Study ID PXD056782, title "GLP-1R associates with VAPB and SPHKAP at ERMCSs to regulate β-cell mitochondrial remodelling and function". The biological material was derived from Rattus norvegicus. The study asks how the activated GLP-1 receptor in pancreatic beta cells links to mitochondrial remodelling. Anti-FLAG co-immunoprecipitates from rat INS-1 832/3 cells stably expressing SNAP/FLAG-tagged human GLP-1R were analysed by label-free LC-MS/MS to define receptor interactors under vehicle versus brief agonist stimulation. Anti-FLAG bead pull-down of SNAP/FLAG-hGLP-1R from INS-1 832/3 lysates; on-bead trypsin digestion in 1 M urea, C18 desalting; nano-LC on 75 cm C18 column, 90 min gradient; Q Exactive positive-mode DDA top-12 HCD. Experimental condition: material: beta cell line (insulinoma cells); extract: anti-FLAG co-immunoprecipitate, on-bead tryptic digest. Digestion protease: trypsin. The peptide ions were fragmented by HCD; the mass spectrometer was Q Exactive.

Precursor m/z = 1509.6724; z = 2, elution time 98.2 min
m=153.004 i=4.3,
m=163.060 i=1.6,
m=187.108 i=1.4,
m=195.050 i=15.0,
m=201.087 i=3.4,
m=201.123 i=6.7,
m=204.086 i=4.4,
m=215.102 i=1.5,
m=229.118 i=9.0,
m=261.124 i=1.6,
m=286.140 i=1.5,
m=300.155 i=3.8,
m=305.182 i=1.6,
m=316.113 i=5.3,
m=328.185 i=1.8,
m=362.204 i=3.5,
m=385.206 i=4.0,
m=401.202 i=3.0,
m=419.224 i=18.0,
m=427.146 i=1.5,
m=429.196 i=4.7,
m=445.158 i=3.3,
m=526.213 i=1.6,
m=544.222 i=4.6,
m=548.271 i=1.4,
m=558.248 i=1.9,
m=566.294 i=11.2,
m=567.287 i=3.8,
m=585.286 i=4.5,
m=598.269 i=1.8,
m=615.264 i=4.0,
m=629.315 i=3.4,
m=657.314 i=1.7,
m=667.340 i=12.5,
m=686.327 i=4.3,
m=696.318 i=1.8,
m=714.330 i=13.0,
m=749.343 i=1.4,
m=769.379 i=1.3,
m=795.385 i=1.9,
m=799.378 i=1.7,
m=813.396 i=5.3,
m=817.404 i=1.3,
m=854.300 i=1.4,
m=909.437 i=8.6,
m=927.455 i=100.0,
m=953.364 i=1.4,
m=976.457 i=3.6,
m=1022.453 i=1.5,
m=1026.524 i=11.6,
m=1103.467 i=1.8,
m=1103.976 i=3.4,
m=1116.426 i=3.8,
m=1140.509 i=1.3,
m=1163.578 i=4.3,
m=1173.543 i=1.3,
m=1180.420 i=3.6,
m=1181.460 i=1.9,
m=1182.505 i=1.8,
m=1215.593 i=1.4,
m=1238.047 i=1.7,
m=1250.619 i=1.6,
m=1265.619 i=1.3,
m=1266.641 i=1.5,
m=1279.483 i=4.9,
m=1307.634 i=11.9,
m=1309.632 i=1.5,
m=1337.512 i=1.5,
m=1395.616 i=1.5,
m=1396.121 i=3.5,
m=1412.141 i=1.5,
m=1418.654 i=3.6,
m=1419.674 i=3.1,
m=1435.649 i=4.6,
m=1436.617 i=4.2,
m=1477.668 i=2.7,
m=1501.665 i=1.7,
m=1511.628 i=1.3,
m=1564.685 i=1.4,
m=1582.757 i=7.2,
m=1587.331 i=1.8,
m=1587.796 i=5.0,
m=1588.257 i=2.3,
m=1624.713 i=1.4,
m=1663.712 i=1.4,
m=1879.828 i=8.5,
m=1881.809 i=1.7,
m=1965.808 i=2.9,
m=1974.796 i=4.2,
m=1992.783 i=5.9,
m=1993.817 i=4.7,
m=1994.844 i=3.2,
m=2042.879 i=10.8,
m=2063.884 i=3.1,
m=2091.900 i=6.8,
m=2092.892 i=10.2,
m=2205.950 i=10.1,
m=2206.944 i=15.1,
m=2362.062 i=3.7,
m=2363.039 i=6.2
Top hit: not identified
Neutral mass: 3017.330 Da